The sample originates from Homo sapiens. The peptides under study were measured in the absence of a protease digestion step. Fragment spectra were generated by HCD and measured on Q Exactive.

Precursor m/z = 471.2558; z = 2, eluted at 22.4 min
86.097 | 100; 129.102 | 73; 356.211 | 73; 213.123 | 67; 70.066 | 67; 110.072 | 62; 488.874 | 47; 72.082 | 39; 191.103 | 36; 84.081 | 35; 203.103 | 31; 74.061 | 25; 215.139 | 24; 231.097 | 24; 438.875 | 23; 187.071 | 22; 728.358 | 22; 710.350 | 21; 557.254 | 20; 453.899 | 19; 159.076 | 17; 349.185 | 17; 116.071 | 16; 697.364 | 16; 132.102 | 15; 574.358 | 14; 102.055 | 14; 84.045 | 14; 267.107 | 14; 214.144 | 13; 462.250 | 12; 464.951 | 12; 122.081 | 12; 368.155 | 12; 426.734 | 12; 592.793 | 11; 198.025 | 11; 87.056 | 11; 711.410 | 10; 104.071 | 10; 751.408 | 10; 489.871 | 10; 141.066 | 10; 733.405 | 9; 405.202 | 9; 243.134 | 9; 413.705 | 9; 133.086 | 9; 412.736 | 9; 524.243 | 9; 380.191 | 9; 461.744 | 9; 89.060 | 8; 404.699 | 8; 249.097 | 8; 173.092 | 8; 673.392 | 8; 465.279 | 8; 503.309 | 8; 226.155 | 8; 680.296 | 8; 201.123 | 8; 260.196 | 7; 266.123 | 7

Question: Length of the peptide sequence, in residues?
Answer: Its length is 9 residues.

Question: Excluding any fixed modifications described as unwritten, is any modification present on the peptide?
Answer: No, there is none to report.

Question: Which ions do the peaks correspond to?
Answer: imm(V) = 72.082; a1 = 74.061; imm(E-H2O) = 84.045; imm(K-NH3) = 84.081; imm(E) = 102.055; imm(H) = 110.072; y2-H2O = 173.092; y2 = 191.103; y4-NH3++ = 201.123; a2 = 203.103; b2 = 231.097; y7++ = 356.211; b3 = 368.155; b8++ = 426.734; precursor-H2O++ = 462.250; b5 = 524.243; y6 = 574.358; y7 = 711.410; b7-H2O = 733.405; b7 = 751.408

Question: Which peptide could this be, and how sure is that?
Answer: TEHGVKVTA (0.99)

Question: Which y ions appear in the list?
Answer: y2, y6 and y7.